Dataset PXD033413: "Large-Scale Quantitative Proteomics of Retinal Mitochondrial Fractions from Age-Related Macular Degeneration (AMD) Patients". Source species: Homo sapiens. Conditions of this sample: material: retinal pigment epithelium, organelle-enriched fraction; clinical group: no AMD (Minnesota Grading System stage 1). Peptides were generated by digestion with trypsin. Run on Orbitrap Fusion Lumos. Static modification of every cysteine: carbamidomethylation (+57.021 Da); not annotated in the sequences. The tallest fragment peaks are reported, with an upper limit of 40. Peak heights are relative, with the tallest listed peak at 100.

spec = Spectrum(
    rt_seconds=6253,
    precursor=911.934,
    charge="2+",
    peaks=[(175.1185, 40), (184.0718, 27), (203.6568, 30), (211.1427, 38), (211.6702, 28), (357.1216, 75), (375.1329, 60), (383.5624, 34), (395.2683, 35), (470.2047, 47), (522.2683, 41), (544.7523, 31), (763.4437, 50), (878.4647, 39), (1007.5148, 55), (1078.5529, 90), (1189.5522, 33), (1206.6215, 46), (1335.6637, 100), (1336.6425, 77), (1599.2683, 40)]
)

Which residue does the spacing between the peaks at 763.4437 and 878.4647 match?
Gap: 115.0210 | Match: aspartate (D) | Residue mass: 115.0269

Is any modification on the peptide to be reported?
Yes. Modification(s): acetylation on the N-terminus.

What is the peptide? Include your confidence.
- (ac)-MNSLEQAEDLKAFER (0.99)

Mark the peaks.
175.1185 (y1), 357.1216 (b3-18), 375.1329 (b3), 470.2047 (b4-18), 522.2683 (y4), 763.4437 (y6), 878.4647 (y7), 1007.5148 (y8), 1078.5529 (y9), 1206.6215 (y10), 1335.6637 (y11)

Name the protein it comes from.
Nuclear envelope phosphatase-regulatory subunit 1 (CNEP1R1, Q8N9A8), residues 1 to 15.

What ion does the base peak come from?
Assignment for m/z 1335.6637: y11, i.e. the last 11 residues (EQAEDLKAFER), charge 1+.